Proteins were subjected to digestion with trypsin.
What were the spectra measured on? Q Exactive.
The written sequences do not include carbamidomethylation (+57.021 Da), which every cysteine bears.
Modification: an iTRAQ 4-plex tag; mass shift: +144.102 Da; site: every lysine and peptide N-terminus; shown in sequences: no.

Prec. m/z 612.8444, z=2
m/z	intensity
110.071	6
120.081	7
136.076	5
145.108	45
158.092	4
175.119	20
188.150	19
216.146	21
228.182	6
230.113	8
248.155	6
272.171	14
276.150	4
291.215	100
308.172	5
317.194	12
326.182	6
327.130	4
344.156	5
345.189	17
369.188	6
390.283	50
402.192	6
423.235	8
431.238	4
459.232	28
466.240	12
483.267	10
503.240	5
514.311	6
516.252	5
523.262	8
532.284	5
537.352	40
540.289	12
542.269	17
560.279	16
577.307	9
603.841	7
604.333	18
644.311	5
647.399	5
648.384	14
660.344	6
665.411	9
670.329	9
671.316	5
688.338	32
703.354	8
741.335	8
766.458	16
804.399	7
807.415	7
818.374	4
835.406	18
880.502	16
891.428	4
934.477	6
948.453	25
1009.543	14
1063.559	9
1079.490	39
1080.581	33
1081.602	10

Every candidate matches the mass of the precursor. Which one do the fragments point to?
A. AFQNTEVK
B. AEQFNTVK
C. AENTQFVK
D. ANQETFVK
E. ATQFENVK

Which one? C, AENTQFVK. The number of matched b and y ions is 6 for A, 8 for B, 14 for C, 8 for D and 7 for E.

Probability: 99%
Assignments: 291.215 [y(1)], 390.283 [y(2)], 145.108 [tag ion], 537.352 [y(3)], 688.338 [b(5)], 459.232 [b(3)], 216.146 [b(1)], 188.150 [a(1)], 604.333 [parent-NH3(2+)], 835.406 [b(6)], 542.269 [b(4)-H2O], 345.189 [b(2)], 560.279 [b(4)], 880.502 [y(6)], 766.458 [y(5)], 648.384 [y(4)-NH3], 1009.543 [y(7)], 317.194 [a(2)], 670.329 [b(5)-H2O], 665.411 [y(4)], 230.113 [internal TQ], 120.081 [imm F], 603.841 [parent-H2O(2+)], 807.415 [a(6)], 660.344 [a(5)], 934.477 [b(7)], 344.156 [internal NTQ], 532.284 [a(4)], 647.399 [y(4)-H2O], 671.316 [b(5)-NH3], 431.238 [a(3)], 818.374 [b(6)-NH3]